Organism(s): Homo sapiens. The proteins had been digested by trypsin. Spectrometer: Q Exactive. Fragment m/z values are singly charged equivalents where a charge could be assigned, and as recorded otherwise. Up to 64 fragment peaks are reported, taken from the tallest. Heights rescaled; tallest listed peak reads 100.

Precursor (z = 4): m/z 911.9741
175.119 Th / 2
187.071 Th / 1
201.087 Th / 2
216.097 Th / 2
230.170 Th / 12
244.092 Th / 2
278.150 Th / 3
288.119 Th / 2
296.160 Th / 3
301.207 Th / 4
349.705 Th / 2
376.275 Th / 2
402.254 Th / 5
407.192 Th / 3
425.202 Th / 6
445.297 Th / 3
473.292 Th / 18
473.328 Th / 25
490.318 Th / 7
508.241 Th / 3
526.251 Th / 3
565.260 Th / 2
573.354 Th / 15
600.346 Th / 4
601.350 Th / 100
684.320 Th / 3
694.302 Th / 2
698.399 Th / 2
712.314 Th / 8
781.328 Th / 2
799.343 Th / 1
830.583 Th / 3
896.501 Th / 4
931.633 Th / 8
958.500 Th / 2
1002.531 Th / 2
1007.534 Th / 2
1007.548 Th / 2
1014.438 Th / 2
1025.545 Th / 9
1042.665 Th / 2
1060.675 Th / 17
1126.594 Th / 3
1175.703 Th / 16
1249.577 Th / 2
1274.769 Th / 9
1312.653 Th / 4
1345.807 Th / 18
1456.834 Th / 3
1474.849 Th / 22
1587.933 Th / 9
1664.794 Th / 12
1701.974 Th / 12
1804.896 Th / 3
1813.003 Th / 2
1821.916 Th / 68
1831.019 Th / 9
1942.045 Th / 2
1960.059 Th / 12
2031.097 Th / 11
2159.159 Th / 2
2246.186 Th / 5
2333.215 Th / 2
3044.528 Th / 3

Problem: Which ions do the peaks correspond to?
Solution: y1 +K(+229.16) = 376.275, y2 +P = 473.328, y3 +K(+229.16) = 830.583, y4 +T = 931.633, y5 +E = 1060.675, y6 +D = 1175.703, y7 +V = 1274.769, y8 +A = 1345.807, y9 +E = 1474.849, y10 +I = 1587.933, y11 +N = 1701.974, y12 +E = 1831.019, y13 +E = 1960.059, y14 +A = 2031.097, y15 +Q = 2159.159, y16 +S = 2246.186, y17 +S = 2333.215, y24 = 3044.528, b1 +(+229.16)-A = 301.207, b2 +T = 402.254, b3 +A = 473.292, b4 +Q = 601.350, b5 +P = 698.399, b7 +PT = 896.501, b8 +E = 1025.545, b9 +T = 1126.594, b11 +GE = 1312.653, y5-H2O = 1042.665, y9-H2O = 1456.834, y12-H2O = 1813.003, y13-H2O = 1942.045, y14-NH3^2 = 1007.548, b8-H2O = 1007.534, a3 = 445.297, a4 = 573.354, int GE = 187.071, int AE = 201.087, int SQ = 216.097, int EN = 244.092, int PPT-H2O = 278.150, int ETG = 288.119, int PPT = 296.160, int PPTE = 425.202, int PPTET = 526.251, cleaved tag = 230.170

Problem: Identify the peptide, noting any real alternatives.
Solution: (+229.16)-ATAQPPTETGESSQAEENIEAVDETK(+229.16)PK(+229.16) (0.99)

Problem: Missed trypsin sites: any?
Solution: None were missed.